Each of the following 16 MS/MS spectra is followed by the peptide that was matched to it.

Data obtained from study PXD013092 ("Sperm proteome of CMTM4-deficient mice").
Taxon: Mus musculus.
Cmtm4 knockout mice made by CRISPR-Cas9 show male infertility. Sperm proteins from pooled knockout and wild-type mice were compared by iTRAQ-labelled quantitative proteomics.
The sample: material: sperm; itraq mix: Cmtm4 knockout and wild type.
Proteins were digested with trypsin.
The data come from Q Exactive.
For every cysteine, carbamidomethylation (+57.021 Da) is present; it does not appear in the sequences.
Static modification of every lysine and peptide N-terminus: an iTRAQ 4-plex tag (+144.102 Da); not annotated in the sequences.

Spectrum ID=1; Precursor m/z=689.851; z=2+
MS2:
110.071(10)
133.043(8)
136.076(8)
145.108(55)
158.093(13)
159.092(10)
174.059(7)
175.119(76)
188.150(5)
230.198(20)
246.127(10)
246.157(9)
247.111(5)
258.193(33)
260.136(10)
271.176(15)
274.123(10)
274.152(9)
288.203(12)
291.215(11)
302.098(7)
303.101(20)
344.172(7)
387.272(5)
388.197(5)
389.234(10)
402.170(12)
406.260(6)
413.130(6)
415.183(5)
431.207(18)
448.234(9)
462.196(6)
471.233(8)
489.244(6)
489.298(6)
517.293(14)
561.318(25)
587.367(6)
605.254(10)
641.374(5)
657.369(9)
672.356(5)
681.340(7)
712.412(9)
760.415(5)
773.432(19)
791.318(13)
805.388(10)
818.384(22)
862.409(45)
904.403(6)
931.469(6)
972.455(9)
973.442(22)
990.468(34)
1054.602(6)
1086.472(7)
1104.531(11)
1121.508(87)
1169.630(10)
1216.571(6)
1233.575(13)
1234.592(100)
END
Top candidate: LMQGDEICLR [0.99]
Peak identities: 175.119 y1, 288.203 y2, 448.234 y3, 561.318 y4, 805.388 y6, 862.409 y7, 990.468 y8, 1121.508 y9, 258.193 b1, 389.234 b2, 517.293 b3, 818.384 b6, 931.469 b7, 158.093 y1-NH3, 271.176 y2-NH3, 431.207 y3-NH3, 672.356 y5-H2O, 972.455 y8-H2O, 973.442 y8-NH3, 230.198 a1, 489.298 a3, 681.340 precursor-NH3²⁺, 246.127 internal-IC-CO, 274.123 internal-IC, 302.098 internal-GDE, 415.183 internal-GDEI, 133.043 imm(C(cam)), 145.108 tag ion

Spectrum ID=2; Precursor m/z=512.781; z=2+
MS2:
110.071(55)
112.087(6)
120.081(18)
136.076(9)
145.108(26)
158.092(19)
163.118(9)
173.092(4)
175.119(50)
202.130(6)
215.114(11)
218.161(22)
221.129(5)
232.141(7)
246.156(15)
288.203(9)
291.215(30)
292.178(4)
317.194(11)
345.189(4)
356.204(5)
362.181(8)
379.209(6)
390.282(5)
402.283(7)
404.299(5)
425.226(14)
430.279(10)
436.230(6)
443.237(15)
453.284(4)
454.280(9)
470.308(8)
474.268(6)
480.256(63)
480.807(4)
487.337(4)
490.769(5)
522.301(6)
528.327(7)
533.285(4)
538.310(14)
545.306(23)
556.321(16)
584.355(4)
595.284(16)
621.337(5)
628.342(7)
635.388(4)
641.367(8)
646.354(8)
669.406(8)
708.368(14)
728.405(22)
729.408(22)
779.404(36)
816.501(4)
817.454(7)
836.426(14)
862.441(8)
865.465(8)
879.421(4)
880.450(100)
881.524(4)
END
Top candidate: TALDTFGR [0.99]
Peak identities: 175.119 y1, 232.141 y2, 379.209 y3, 480.256 y4, 595.284 y5, 708.368 y6, 779.404 y7, 246.156 b1, 317.194 b2, 430.279 b3, 545.306 b4, 646.354 b5, 158.092 y1-NH3, 215.114 y2-NH3, 362.181 y3-NH3, 628.342 b5-H2O, 218.161 a1, 402.283 a3, 112.087 imm(R-NH3), 120.081 imm(F), 145.108 tag ion

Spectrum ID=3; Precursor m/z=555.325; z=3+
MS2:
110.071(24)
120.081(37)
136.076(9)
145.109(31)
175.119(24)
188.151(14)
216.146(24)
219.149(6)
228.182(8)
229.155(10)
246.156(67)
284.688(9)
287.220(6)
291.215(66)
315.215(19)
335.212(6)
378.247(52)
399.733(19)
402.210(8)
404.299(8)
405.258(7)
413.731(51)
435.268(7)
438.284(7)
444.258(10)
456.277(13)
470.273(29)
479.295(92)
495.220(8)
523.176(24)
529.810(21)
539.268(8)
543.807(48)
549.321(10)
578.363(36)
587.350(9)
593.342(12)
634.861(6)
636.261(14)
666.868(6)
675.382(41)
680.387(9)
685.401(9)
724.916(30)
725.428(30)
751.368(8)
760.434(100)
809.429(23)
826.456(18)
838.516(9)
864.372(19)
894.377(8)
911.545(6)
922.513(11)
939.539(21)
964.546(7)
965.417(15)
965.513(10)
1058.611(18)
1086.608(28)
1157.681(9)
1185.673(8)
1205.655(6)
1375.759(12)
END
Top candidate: AVPREELFVTSK [0.99]
Peak identities: 291.215 y1, 378.247 y2, 479.295 y3, 578.363 y4, 725.428 y5, 838.516 y6, 675.382 y10²⁺, 724.916 y11²⁺, 216.146 b1, 315.215 b2, 284.688 b4²⁺, 826.456 b6, 413.731 b6²⁺, 939.539 b7, 470.273 b7²⁺, 1086.608 b8, 543.807 b8²⁺, 1185.673 b9, 593.342 b9²⁺, 666.868 y10-NH3²⁺, 680.387 b5-NH3, 809.429 b6-NH3, 922.513 b7-NH3, 634.861 b10-H2O²⁺, 188.151 a1, 287.220 a2, 911.545 a7, 1058.611 a8, 1157.681 a9, 549.321 precursor-H2O³⁺, 120.081 imm(F), 145.109 tag ion

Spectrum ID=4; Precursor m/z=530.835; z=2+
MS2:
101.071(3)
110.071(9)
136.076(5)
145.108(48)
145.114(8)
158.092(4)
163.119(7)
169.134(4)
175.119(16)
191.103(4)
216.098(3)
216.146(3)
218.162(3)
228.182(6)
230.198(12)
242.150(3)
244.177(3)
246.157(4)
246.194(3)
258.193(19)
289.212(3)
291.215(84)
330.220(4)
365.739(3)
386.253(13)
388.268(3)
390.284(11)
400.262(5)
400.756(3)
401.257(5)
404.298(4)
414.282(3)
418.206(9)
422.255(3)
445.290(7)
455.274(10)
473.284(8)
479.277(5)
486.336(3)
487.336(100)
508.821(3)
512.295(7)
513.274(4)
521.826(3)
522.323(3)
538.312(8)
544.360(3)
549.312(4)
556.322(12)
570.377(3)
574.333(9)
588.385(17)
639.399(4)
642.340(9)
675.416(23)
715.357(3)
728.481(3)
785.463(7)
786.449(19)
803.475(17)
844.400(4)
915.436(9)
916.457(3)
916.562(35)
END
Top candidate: IQSTPVK [0.99]
Peak identities: 291.215 y1, 390.284 y2, 487.336 y3, 588.385 y4, 675.416 y5, 803.475 y6, 258.193 b1, 386.253 b2, 473.284 b3, 574.333 b4, 570.377 y4-H2O, 785.463 y6-H2O, 786.449 y6-NH3, 455.274 b3-H2O, 556.322 b4-H2O, 230.198 a1, 445.290 a3, 521.826 precursor-H2O²⁺, 522.323 precursor-NH3²⁺, 216.098 internal-QS, 101.071 imm(Q), 145.108 tag ion

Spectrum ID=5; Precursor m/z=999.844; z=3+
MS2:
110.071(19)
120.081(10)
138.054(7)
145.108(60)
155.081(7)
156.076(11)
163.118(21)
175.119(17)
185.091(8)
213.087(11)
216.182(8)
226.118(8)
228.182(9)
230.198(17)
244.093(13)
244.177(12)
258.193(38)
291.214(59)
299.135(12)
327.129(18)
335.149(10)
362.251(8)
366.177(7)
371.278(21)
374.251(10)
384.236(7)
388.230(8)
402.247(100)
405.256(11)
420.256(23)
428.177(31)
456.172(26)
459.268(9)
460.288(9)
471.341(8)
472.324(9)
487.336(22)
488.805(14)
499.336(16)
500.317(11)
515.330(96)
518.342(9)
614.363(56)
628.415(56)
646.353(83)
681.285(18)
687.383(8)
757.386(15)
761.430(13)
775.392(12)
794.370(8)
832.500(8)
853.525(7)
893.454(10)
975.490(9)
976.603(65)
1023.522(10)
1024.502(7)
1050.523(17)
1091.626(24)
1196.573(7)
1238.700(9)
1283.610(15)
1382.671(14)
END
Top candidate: VSAILPGAPDNELPSNEVFQEPEEK [0.90]
Peak identities: 291.214 y1, 420.256 y2, 646.353 y4, 775.392 y5, 1050.523 y7, 244.177 b1, 402.247 b3, 515.330 b4, 628.415 b5, 853.525 b8, 757.386 y5-H2O, 384.236 b3-H2O, 216.182 a1, 374.251 a3, 487.336 a4, 155.081 internal-PG, 185.091 internal-PS, 213.087 internal-PD, 226.118 internal-PGA, 244.093 internal-NE, 299.135 internal-PSN, 327.129 internal-PDN, 428.177 internal-PSNE, 456.172 internal-PDNE, 120.081 imm(F), 145.108 tag ion

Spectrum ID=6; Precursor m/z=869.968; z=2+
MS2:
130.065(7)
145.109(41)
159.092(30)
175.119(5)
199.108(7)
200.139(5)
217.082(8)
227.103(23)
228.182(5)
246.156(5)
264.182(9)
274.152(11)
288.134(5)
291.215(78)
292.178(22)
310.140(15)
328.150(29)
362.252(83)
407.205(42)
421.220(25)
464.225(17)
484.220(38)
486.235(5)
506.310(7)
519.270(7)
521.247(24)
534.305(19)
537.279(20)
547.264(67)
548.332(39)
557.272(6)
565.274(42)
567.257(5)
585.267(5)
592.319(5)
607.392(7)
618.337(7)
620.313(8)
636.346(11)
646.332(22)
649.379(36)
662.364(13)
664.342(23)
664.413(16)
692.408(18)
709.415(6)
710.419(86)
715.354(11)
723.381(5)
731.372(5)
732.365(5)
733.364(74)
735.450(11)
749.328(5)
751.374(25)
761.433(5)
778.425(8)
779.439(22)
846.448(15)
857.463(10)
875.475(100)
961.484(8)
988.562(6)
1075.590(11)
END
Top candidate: FDGTVSIPETWAK [0.99]
Peak identities: 291.215 y1, 362.252 y2, 548.332 y3, 649.379 y4, 778.425 y5, 875.475 y6, 988.562 y7, 1075.590 y8, 292.178 b1, 407.205 b2, 464.225 b3, 565.274 b4, 664.342 b5, 751.374 b6, 857.463 y6-H2O, 547.264 b4-H2O, 646.332 b5-H2O, 733.364 b6-H2O, 846.448 b7-H2O, 264.182 a1, 537.279 a4, 636.346 a5, 723.381 a6, 199.108 internal-PE-CO, 227.103 internal-PE, 288.134 internal-TW, 310.140 internal-PET-H2O, 328.150 internal-PET, 585.267 internal-PETWA, 159.092 imm(W), 145.109 tag ion

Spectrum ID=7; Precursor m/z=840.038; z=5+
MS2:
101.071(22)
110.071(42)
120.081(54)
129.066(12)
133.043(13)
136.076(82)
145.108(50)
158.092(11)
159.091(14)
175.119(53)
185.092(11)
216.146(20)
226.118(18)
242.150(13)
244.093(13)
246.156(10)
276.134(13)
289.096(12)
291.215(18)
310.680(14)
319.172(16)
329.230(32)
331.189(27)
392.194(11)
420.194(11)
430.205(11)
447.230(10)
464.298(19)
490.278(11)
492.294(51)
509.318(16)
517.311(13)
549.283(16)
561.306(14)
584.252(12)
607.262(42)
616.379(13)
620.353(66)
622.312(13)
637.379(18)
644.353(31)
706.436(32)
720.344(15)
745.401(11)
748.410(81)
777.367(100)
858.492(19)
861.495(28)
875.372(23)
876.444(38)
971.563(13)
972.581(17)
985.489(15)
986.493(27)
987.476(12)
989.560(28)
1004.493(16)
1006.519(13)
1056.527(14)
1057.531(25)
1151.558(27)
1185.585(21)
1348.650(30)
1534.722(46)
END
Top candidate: ALYQQIQPQTTIVHQTPGHQLQNYIFQVGLCQGSR [0.90]
Peak identities: 175.119 y1, 319.172 y3, 447.230 y4, 607.262 y5, 720.344 y6, 777.367 y7, 1004.493 y9, 1151.558 y10, 216.146 b1, 329.230 b2, 492.294 b3, 620.353 b4, 748.410 b5, 861.495 b6, 989.560 b7, 158.092 y1-NH3, 430.205 y4-NH3, 987.476 y9-NH3, 464.298 a3, 226.118 internal-QP, 242.150 internal-QI, 276.134 internal-FQ, 289.096 internal-CQ, 101.071 imm(Q), 110.071 imm(H), 120.081 imm(F), 133.043 imm(C(cam)), 136.076 imm(Y), 145.108 tag ion

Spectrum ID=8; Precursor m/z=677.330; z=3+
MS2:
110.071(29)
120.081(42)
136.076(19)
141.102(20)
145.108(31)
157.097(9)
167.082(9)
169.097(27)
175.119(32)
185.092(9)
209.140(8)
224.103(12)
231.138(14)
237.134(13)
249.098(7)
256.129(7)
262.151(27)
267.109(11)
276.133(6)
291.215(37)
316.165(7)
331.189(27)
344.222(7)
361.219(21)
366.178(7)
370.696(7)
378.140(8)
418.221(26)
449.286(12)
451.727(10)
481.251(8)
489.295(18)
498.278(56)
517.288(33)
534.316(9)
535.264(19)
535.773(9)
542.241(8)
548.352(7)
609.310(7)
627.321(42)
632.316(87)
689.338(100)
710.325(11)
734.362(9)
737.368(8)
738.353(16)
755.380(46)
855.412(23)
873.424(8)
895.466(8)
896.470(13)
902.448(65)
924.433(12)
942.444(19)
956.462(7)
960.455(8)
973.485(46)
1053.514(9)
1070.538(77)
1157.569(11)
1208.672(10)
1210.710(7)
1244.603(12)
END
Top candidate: WSVDGPSSPAFQEHVSR [0.99]
Peak identities: 175.119 y1, 262.151 y2, 361.219 y3, 498.278 y4, 627.321 y5, 755.380 y6, 902.448 y7, 451.727 y7²⁺, 973.485 y8, 1070.538 y9, 535.773 y9²⁺, 1157.569 y10, 1244.603 y11, 331.189 b1, 418.221 b2, 517.288 b3, 632.316 b4, 689.338 b5, 873.424 b7, 960.455 b8, 481.251 y4-NH3, 609.310 y5-H2O, 737.368 y6-H2O, 738.353 y6-NH3, 956.462 y8-NH3, 1053.514 y9-NH3, 855.412 b7-H2O, 942.444 b8-H2O, 489.295 a3, 141.102 internal-PA-CO, 157.097 internal-PS-CO, 167.082 internal-PS-H2O, 169.097 internal-PA, 185.092 internal-PS, 209.140 internal-HV-CO, 237.134 internal-HV, 249.098 internal-EH-H2O, 256.129 internal-SPA, 267.109 internal-EH, 276.133 internal-FQ, 316.165 internal-PAF, 366.178 internal-EHV, 710.325 internal-PAFQEH, 110.071 imm(H), 120.081 imm(F), 145.108 tag ion

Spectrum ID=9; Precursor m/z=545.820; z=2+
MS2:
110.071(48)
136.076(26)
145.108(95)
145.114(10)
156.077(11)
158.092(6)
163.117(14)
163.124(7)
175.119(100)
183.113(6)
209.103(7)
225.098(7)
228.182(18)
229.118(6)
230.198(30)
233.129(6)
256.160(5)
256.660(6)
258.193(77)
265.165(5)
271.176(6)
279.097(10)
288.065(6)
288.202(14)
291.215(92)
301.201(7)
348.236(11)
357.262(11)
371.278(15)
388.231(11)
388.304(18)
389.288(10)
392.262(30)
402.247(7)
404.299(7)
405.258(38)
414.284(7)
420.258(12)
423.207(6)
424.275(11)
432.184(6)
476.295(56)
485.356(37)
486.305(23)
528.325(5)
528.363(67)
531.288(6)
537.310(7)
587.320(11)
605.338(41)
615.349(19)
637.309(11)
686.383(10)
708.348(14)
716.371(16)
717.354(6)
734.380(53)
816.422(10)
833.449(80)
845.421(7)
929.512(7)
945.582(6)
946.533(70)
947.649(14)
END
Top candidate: IVEEANK [0.99]
Peak identities: 291.215 y1, 405.258 y2, 476.295 y3, 605.338 y4, 734.380 y5, 833.449 y6, 258.193 b1, 357.262 b2, 486.305 b3, 615.349 b4, 686.383 b5, 388.231 y2-NH3, 716.371 y5-H2O, 717.354 y5-NH3, 816.422 y6-NH3, 230.198 a1, 537.310 precursor-NH3²⁺, 229.118 internal-VE, 145.108 tag ion

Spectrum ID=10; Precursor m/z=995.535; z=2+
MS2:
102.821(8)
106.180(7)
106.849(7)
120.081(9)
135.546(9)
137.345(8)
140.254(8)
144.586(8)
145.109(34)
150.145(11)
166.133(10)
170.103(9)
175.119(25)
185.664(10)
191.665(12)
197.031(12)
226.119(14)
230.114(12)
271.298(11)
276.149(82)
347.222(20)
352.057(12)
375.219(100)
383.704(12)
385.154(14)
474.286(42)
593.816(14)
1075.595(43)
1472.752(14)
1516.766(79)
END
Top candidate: MVVPQTDLNMVTQLTR [0.90]
Peak identities: 175.119 y1, 1075.595 y9, 1516.766 y13, 276.149 b1, 375.219 b2, 474.286 b3, 347.222 a2, 226.119 internal-PQ, 230.114 internal-QT, 145.109 tag ion

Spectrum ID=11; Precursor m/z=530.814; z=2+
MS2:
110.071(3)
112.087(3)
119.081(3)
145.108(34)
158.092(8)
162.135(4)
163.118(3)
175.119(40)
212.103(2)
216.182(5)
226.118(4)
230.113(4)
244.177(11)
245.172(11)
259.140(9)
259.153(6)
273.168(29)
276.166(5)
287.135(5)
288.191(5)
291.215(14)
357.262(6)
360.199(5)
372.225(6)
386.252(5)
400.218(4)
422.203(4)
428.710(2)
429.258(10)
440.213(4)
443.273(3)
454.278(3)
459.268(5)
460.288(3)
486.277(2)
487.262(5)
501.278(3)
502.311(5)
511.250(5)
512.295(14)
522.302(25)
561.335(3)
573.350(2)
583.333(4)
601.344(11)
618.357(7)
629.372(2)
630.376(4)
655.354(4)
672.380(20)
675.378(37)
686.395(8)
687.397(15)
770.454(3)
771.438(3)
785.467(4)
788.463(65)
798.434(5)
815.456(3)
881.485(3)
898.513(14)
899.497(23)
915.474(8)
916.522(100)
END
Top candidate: QLGSAALTR [0.99]
Peak identities: 175.119 y1, 276.166 y2, 460.288 y4, 618.357 y6, 675.378 y7, 788.463 y8, 273.168 b1, 386.252 b2, 443.273 b3, 601.344 b5, 672.380 b6, 785.467 b7, 158.092 y1-NH3, 259.140 y2-NH3, 372.225 y3-NH3, 770.454 y8-H2O, 771.438 y8-NH3, 512.295 b4-H2O, 583.333 b5-H2O, 655.354 b6-NH3, 245.172 a1, 573.350 a5, 522.302 precursor-NH3²⁺, 212.103 internal-SAA-H2O, 230.113 internal-SAA, 287.135 internal-GSAA, 112.087 imm(R-NH3), 145.108 tag ion

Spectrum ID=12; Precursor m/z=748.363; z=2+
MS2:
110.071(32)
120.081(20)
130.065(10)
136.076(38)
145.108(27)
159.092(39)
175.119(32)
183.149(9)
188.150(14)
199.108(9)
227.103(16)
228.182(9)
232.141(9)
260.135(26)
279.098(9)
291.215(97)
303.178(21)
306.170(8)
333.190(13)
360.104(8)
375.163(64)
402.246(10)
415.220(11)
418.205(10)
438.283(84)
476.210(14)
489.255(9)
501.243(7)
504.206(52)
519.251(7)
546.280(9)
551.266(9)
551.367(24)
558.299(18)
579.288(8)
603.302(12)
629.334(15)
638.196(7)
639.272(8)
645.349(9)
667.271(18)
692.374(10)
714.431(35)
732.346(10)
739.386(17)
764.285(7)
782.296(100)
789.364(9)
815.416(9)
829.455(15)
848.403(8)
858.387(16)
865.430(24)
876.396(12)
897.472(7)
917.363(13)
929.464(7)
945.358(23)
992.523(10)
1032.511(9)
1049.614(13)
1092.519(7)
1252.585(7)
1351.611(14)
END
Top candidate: DDEYDYLFK [0.99]
Peak identities: 291.215 y1, 438.283 y2, 551.367 y3, 714.431 y4, 829.455 y5, 992.523 y6, 260.135 b1, 375.163 b2, 504.206 b3, 667.271 b4, 782.296 b5, 945.358 b6, 764.285 b5-H2O, 232.141 a1, 476.210 a3, 639.272 a4, 917.363 a6, 279.098 internal-YD, 120.081 imm(F), 136.076 imm(Y), 145.108 tag ion

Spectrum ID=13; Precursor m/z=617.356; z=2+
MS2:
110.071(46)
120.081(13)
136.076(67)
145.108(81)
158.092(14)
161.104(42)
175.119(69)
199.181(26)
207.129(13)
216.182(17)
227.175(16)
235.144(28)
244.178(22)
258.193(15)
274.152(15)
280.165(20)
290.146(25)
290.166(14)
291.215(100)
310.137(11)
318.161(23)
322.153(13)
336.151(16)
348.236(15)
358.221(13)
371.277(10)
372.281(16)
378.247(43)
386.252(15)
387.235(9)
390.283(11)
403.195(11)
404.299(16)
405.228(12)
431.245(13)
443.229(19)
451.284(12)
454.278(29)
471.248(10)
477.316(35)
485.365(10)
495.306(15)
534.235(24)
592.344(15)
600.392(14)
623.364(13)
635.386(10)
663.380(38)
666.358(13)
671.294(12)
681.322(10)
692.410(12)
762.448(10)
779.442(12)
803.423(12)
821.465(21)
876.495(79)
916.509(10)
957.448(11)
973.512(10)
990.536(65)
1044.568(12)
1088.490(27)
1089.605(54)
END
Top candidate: VNPSGTVLFR [0.99]
Peak identities: 175.119 y1, 635.386 y5, 692.410 y6, 779.442 y7, 876.495 y8, 990.536 y9, 244.178 b1, 358.221 b2, 158.092 y1-NH3, 973.512 y9-NH3, 216.182 a1, 120.081 imm(F), 145.108 tag ion

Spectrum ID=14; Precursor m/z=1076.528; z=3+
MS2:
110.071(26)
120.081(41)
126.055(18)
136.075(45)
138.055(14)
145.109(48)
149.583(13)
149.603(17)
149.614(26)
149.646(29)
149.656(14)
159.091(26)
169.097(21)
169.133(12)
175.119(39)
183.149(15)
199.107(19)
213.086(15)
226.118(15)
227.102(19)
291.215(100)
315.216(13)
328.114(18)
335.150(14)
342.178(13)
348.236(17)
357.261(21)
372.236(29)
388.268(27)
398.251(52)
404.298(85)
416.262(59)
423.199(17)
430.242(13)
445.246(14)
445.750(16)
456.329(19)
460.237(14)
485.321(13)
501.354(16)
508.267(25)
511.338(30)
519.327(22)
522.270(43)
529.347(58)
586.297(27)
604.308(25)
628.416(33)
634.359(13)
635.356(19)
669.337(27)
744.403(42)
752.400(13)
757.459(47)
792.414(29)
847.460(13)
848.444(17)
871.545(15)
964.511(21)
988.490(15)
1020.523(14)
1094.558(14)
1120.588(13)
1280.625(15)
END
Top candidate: VADSSPFASELLIPDDCFVLDNGLCGK [0.90]
Peak identities: 291.215 y1, 348.236 y2, 508.267 y3, 792.414 y6, 1020.523 y8, 315.216 b2, 430.242 b3, 604.308 b5, 586.297 b5-H2O, 988.490 b9-H2O, 328.114 internal-PDD, 120.081 imm(F), 145.109 tag ion

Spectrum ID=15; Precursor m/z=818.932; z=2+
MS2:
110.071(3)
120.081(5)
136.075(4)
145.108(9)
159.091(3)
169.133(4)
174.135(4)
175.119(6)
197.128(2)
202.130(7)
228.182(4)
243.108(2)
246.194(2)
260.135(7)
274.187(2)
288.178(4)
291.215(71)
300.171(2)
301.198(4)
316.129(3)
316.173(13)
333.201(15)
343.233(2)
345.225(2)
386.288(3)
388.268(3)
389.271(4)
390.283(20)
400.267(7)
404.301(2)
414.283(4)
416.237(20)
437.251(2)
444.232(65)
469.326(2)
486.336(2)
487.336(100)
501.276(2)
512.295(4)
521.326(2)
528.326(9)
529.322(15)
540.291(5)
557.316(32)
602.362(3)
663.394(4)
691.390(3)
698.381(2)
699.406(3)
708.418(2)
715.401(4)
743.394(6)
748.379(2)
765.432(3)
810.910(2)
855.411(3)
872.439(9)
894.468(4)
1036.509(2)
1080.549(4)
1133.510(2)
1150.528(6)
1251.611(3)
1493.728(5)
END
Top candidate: GNQLWEYDPVK [0.99]
Peak identities: 291.215 y1, 390.283 y2, 487.336 y3, 602.362 y4, 765.432 y5, 894.468 y6, 1080.549 y7, 202.130 b1, 316.173 b2, 444.232 b3, 557.316 b4, 743.394 b5, 872.439 b6, 1150.528 b8, 274.187 y1-NH3, 469.326 y3-H2O, 540.291 b4-NH3, 855.411 b6-NH3, 1133.510 b8-NH3, 174.135 a1, 288.178 a2, 416.237 a3, 529.322 a4, 715.401 a5, 169.133 internal-PV-CO, 197.128 internal-PV, 243.108 internal-NQ, 300.171 internal-LW, 316.129 internal-WE, 136.075 imm(Y), 159.091 imm(W), 145.108 tag ion

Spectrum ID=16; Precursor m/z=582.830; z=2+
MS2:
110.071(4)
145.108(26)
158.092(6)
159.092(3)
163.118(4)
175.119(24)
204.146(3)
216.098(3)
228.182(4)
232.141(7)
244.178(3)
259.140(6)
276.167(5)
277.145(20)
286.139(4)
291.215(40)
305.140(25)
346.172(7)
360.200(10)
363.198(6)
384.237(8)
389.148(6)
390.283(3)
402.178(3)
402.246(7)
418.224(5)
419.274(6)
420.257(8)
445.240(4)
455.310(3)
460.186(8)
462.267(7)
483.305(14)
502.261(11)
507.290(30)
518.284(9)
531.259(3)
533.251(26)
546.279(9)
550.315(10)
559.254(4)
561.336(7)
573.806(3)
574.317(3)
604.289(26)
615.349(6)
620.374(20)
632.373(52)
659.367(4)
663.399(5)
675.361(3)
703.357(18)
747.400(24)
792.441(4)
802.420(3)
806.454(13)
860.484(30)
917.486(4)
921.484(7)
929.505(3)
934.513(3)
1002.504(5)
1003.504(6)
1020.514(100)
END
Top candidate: VEEIMQK [0.90]
Peak identities: 291.215 y1, 419.274 y2, 550.315 y3, 663.399 y4, 792.441 y5, 921.484 y6, 244.178 b1, 502.261 b3, 615.349 b4, 402.246 y2-NH3, 574.317 precursor-NH3²⁺, 145.108 tag ion